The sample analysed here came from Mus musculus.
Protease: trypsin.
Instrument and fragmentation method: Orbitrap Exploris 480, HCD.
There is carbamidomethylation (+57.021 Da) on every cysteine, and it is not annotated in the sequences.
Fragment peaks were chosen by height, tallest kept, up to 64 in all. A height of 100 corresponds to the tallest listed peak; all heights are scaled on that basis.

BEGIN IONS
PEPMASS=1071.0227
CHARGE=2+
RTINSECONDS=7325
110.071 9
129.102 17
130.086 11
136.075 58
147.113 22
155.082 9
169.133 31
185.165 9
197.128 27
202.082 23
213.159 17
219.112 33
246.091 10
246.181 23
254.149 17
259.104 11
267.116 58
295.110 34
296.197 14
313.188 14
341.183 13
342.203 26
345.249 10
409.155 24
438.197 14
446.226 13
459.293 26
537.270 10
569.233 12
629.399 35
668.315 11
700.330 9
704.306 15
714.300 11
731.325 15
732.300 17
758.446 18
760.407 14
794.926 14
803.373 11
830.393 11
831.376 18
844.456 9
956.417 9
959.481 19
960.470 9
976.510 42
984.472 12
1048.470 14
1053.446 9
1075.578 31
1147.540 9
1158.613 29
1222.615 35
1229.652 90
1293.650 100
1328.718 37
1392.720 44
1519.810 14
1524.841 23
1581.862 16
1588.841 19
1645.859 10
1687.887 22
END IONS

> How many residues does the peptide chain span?
It has 19 residues.

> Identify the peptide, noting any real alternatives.
YMNSGPVVAM[+15.9949]VW[+31.9898]EGLNVVK 90%

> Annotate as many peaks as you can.
129.102,y1-H2O
130.086,y1-NH3
136.075,Y immonium
147.113,y1
155.082,GP internal
169.133,PV-CO internal
197.128,PV internal
202.082,NS internal
246.091,MN internal
246.181,y2
254.149,GPV internal
259.104,NSG internal
267.116,a2
295.110,b2
296.197,PVV internal
313.188,NVV internal
341.183,SGPV internal
345.249,y3
409.155,b3
459.293,y4
629.399,y6
731.325,b7-H2O
732.300,b7-NH3
758.446,y7
794.926,y14^2
830.393,b8-H2O
831.376,b8-NH3
959.481,y8-NH3
976.510,y8
1075.578,y9
1158.613,y10-CH4SO
1222.615,y10
1229.652,y11-CH4SO
1293.650,y11
1328.718,y12-CH4SO
1392.720,y12
1524.841,y14-CH4SO
1581.862,y15-CH4SO
1588.841,y14
1645.859,y15

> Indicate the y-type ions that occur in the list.
y1, y2, y3, y4, y6, y7, y8, y9, y10, y11, y12, y14 and y15.

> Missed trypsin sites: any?
Missed cleavages: none.

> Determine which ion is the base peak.
The ion y11 gives the peak at m/z 1293.650; it corresponds to the last 11 residues (AMVWEGLNVVK), charge 1+.

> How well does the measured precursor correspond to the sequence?
Since the calculated m/z is 1071.0239, the error works out to -1.1 ppm.